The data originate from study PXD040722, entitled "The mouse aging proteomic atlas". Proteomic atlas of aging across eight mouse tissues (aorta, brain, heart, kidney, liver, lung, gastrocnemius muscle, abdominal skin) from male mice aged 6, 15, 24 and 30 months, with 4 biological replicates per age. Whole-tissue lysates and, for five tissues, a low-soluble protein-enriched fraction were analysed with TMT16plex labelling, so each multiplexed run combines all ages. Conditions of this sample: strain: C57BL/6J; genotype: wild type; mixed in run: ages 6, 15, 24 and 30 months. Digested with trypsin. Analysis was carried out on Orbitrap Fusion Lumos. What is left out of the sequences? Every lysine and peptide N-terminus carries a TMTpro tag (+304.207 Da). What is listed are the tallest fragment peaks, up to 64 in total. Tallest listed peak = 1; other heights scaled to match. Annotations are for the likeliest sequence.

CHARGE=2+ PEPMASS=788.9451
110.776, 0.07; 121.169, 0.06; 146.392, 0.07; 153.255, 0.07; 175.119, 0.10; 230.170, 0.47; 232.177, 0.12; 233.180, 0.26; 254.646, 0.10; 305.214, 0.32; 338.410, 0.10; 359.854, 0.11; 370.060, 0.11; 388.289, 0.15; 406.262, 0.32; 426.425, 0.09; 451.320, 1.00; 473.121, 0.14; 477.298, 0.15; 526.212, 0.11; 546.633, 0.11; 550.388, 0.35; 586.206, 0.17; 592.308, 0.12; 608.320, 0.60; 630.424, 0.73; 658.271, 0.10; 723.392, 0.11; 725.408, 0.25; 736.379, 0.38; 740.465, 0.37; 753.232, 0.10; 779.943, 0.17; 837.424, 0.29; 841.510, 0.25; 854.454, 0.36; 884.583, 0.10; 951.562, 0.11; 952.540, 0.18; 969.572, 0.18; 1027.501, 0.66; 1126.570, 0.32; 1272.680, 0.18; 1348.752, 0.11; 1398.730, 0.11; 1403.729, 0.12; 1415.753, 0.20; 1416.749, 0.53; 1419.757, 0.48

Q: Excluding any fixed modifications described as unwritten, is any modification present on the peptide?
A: Yes. To report: oxidation to kynurenine on W6.

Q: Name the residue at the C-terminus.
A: The residue is lysine (K).

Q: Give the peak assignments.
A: 305.214 cleaved tag, 406.262 b1, 451.320 y1, 550.388 y2, 608.320 b3, 736.379 b4, 740.465 y3, 779.943 prec-H2O 2+, 837.424 b5, 841.510 y4, 951.562 y5-H2O, 952.540 y5-NH3, 969.572 y5, 1027.501 b6, 1126.570 b7

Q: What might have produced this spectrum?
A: TSDQTW(+3.99)VK
Confidence: 90%

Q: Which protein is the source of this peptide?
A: Cytoplasmic dynein 1 heavy chain 1 (Dync1h1, Q9JHU4), residues 2693 to 2700.